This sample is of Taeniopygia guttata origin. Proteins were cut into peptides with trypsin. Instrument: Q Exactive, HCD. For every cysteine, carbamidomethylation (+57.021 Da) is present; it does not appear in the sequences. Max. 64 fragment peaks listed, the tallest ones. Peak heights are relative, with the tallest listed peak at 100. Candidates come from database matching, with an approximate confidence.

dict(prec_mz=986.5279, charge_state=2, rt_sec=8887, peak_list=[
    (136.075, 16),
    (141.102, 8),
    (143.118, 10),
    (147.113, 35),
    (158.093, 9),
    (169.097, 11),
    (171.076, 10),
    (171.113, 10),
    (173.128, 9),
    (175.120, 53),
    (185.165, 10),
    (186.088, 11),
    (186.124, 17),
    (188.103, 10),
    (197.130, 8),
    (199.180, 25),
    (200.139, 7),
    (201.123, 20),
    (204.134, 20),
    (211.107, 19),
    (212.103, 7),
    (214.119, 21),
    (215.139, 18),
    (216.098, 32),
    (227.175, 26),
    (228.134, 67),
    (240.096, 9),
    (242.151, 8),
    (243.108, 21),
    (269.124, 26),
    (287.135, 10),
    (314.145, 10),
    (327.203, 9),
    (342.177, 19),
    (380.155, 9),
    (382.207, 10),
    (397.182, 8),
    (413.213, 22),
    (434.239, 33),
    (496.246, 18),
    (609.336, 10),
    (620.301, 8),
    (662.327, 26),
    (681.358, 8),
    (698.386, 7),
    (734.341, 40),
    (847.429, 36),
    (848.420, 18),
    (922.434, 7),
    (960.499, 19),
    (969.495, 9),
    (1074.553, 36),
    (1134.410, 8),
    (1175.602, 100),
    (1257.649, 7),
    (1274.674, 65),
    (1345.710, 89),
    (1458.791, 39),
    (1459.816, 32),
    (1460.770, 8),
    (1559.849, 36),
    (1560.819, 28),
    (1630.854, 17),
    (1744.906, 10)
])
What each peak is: 175.120: y1, 434.239: y4, 620.301: y6, 734.341: y7, 847.429: y8, 960.499: y9, 1074.553: y10, 1175.602: y11, 1274.674: y12, 1345.710: y13, 1458.791: y14, 1559.849: y15, 1630.854: y16, 1744.906: y17, 228.134: b2, 342.177: b3, 413.213: b4, 698.386: b7, 158.093: y1-NH3, 1257.649: y12-NH3, 211.107: b2-NH3, 496.246: b5-H2O, 609.336: b6-H2O, 681.358: b7-NH3, 200.139: a2, 143.118: AV-CO internal, 171.113: AV internal, 173.128: VT-CO internal, 186.088: NA internal, 188.103: TN-CO internal, 197.130: TL-H2O internal, 199.180: II-CO internal, 201.123: VT internal, 215.139: TL internal, 216.098: TN internal, 227.175: II internal, 243.108: QN internal, 269.124: NAT-H2O internal, 287.135: NAT internal, 314.145: QNA internal
Leading candidate: VQNATLAVTNIINADSATR (99%)
Monoisotopic mass: 1971.0385 Da
Error: +1.4 ppm
Explained intensity: 75%
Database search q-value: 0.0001
From protein: Stomatin (STOM, H0Z8M8)
Location: 122-140
Measured neutral mass: 1971.041 Da
Order not shown by the fragments: V1-Q2, A14-D15, S16-T18